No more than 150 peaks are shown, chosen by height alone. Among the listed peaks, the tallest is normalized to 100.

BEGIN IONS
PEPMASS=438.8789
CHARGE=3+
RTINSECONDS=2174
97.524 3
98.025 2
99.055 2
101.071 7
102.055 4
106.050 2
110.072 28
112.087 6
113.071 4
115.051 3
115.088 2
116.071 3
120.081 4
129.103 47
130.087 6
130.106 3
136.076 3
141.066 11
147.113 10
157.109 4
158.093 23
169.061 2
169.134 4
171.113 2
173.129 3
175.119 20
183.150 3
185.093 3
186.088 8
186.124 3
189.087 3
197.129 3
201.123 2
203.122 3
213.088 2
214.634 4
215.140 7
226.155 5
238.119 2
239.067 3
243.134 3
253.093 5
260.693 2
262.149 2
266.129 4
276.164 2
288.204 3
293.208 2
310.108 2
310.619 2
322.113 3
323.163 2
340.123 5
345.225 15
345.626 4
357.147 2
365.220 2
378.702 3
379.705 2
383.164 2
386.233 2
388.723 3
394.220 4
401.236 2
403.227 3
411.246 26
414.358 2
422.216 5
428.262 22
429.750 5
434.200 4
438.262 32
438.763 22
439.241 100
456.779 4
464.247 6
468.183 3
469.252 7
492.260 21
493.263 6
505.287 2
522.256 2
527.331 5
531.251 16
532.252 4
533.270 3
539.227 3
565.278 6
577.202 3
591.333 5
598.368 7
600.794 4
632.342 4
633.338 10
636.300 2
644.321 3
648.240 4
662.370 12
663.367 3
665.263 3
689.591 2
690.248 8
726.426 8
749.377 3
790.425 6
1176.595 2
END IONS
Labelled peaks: y1+ +R (175.119) | y2+ +L (288.204) | y3+ +G (345.225) | y4+ +M(ox) (492.260) | y5+ +V (591.333) | y6+ +A (662.370) | y7+ +Q (790.425) | y8++ +H (464.247) | y10++ +SD (565.278) | y11++ +A (600.794) | b2+ +NA (186.088) | y1-H2O+ (157.109) | y4-CH4SO+ (428.262) | y4-NH3++ (238.119) | y5-CH4SO+ (527.331) | y6-CH4SO+ (598.368) | y7-CH4SO+ (726.426) | b2-NH3+ (169.061) | a2+ (158.093) | int SDH-H2O (322.113) | int SDH (340.123) | int SDHQ (468.183) | imm Q (101.071) | imm H (110.072) | imm R-NH3 (112.087) | y4+ M+1 (493.263)
Match: NASDHQAVM(ox)GLR, probability 0.99
Modifications: oxidation on M9; Chemical formula: C52H87N19O19S; Precursor error: +0.2 ppm; Matched intensity: 32%; Backbone bonds with an ion: 10 of 11; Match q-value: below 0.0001; Order not fixed by the main ion series: S3-D4

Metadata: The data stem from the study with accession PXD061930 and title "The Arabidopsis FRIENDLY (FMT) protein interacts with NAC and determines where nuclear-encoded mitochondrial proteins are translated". The sample is from Arabidopsis thaliana. Sample conditions: material: seedlings; time: 8 days growth, 6 h biotin labelling; medium: liquid medium; extract: streptavidin-purified biotinylated proteins, on-bead trypsin digest. The protease used was trypsin. MS instrument: Q Exactive Plus.